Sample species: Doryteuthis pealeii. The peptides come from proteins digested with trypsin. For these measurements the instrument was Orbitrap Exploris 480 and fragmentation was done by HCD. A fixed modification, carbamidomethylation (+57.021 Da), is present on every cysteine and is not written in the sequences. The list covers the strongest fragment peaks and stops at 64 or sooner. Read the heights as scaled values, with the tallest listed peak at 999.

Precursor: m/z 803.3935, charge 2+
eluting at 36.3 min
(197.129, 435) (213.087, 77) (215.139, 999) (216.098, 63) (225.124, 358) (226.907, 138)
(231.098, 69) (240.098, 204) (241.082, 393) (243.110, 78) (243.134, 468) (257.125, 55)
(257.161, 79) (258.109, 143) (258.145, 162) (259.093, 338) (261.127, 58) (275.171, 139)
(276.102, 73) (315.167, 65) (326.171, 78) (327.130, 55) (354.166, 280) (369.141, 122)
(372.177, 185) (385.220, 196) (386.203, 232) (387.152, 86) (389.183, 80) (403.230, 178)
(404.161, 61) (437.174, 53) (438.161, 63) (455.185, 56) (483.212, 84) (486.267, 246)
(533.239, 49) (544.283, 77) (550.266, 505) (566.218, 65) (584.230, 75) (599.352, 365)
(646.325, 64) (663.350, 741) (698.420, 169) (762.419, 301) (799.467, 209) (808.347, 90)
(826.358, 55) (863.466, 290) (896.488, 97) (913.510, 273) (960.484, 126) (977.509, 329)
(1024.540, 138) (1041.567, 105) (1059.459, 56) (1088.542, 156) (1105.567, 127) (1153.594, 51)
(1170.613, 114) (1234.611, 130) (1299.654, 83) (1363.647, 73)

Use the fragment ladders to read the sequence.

For the precursor at m/z 803.3935 in charge state 2+, the neutral mass is 1604.772 Da.

Series: y; read from: C-terminus; start: water plus a proton (19.018):
y2 275.171: +256.153 = a mass that would fit K + Q
y3 403.230: +128.059 = Q
y4 550.266: +147.036 = M(+15.99)
y5 663.350: +113.084 = L/I
y6 762.419: +99.069 = V
y7 863.466: +101.047 = T
y8 977.509: +114.043 = N
y9 1105.567: +128.058 = Q
y10 1234.611: +129.044 = E
y11 1363.647: +129.036 = E
Between the last y ion and the whole peptide (MH+): 242.13 = a mass that would fit E + L/I, or K + N

b ladder (N-terminus first), start = proton (1.007):
b2 243.134: +242.127 = a mass that would fit E + L/I, or K + N
b3 372.177: +129.043 = E

Result: <gap 242.127>EEQNTVLM[Oxidation]Q<gap 256.153>, incomplete where a mass is shown. L stands for leucine or isoleucine, which have the same mass.

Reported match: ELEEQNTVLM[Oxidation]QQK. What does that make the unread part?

242.127 = EL (calculated 242.127)
256.153 = QK (calculated 256.154)
The whole peptide comes to 1604.772 Da, against 1604.772 measured.

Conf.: firm
What each peak is:
| m/z | ion |
|---|---|
| 275.171 | y2 |
| 403.230 | y3 |
| 550.266 | y4 |
| 663.350 | y5 |
| 762.419 | y6 |
| 863.466 | y7 |
| 977.509 | y8 |
| 1105.567 | y9 |
| 1234.611 | y10 |
| 1363.647 | y11 |
| 243.134 | b2 |
| 372.177 | b3 |
| 257.161 | y2-H2O |
| 258.145 | y2-NH3 |
| 385.220 | y3-H2O |
| 386.203 | y3-NH3 |
| 486.267 | y4-CH4SO |
| 533.239 | y4-NH3 |
| 599.352 | y5-CH4SO |
| 646.325 | y5-NH3 |
| 698.420 | y6-CH4SO |
| 799.467 | y7-CH4SO |
| 913.510 | y8-CH4SO |
| 960.484 | y8-NH3 |
| 1041.567 | y9-CH4SO |
| 1088.542 | y9-NH3 |
| 544.283 | y9-H2O++ |
| 1170.613 | y10-CH4SO |
| 1299.654 | y11-CH4SO |
| 225.124 | b2-H2O |
| 354.166 | b3-H2O |
| 483.212 | b4-H2O |
| 826.358 | b7-H2O |
| 215.139 | a2 |
| 216.098 | int. NT |
| 231.098 | int. EE-CO |
| 240.098 | int. EQ-H2O |
| 241.082 | int. EE-H2O |
| 243.110 | int. QN |
| 257.125 | int. QQ |
| 258.109 | int. EQ |
| 259.093 | int. EE |
| 261.127 | int. LM[Oxidation] |
| 276.102 | int. M[Oxidation]Q |
| 315.167 | int. NTV |
| 369.141 | int. EEQ-H2O |
| 387.152 | int. EEQ |
| 389.183 | int. LM[Oxidation]Q |
| 404.161 | int. M[Oxidation]QQ |